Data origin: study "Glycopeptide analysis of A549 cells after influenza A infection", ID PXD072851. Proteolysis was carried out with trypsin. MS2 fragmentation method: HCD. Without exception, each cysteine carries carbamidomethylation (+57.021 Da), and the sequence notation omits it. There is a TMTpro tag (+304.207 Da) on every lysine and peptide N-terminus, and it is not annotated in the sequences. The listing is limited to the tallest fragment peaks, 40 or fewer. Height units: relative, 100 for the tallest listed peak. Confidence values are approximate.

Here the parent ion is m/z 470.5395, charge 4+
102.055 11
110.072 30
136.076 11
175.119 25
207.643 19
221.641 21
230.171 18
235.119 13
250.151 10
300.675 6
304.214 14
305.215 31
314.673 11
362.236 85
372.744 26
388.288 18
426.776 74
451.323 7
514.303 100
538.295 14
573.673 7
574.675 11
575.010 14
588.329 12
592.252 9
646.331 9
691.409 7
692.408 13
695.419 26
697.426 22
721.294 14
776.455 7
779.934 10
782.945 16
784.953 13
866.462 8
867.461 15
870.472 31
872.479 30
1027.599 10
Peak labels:
| m/z | ion |
|---|---|
| 175.119 | y1 |
| 304.214 | y2++ |
| 1027.599 | y6 |
| 514.303 | y6++ |
| 426.776 | b2++ |
| 776.455 | y4-NH3 |
| 102.055 | imm. E |
| 110.072 | imm. H |
| 305.215 | tag ion |
Peptide: KDPHGEKR, 90%
PTMs: only the fixed ones | Monoisotopic mass: 1878.1257 Da | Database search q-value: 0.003 | Organism: Homo sapiens | Neutral mass: 1878.129 Da | Residues the ladder does not order: K1-D2, P3-E6